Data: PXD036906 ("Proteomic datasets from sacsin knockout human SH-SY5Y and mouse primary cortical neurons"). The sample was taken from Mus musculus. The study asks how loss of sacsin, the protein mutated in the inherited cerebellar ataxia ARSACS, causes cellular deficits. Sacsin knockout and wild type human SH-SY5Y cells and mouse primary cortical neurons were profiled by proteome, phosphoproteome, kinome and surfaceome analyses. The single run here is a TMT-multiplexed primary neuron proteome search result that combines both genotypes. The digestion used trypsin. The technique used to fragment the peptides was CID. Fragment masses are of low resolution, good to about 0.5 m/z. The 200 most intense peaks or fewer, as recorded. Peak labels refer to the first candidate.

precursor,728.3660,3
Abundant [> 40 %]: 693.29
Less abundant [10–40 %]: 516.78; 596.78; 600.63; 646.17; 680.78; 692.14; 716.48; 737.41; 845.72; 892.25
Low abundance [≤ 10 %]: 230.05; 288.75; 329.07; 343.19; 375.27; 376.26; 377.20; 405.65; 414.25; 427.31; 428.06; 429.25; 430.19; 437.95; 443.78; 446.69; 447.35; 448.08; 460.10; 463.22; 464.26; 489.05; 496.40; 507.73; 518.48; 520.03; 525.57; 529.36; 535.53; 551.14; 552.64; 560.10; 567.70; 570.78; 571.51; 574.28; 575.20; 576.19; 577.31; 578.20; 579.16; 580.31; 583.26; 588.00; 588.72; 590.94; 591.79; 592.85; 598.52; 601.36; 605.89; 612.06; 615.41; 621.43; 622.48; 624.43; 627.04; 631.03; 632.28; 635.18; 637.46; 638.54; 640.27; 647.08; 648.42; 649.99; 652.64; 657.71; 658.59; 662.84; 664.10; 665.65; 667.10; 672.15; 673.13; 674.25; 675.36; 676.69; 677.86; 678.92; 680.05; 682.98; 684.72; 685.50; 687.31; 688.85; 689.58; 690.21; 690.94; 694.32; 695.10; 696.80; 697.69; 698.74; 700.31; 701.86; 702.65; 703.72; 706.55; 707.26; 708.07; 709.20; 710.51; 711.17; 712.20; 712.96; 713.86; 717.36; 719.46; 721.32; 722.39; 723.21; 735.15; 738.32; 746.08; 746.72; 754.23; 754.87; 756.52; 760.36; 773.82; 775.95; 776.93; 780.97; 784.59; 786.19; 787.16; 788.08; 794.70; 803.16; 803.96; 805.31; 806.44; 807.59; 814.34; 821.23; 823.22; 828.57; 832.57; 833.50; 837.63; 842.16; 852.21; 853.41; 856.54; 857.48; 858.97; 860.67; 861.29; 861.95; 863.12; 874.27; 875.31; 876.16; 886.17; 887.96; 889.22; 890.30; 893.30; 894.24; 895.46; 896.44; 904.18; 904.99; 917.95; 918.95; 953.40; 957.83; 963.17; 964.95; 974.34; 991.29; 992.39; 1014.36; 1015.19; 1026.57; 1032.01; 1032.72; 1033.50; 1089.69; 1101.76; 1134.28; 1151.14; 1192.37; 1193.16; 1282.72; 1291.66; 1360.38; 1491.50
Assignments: 376.26: y1 | 463.22: y2 | 578.20: y3 | 692.14: y4 | 892.25: y6 | 446.69: y6++ | 576.19: y8++ | 516.78: b7++ | 596.78: b8++ | 1291.66: b9 | 646.17: b9++ | 904.18: b14++ | 674.25: y4-H2O | 675.36: y4-NH3 | 737.41: b11-H2O++ | 895.46: b14-H2O++ | 680.78: b10-H2O++ or y10-H2O++ | 722.39: precursor-H2O+++ | 377.20: y1 isotope | 464.26: y2 isotope | 579.16: y3 isotope | 893.30: y6 isotope
Candidate peptides: {"[TMT6plex]-AQSC[Carbamidomethyl]ENLC[Carbamidomethyl]VSLNDSK[TMT6plex]": "99%"}
Chemical formula: C83[13C]8H153N23[15N]2O32S2; Mass error: -0.1 ppm; Protein: Sorbin and SH3 domain-containing protein 1 (Sorbs1, Q62417); Residues: 552-566; Stretches of unproven order: A1-L7, S10-L11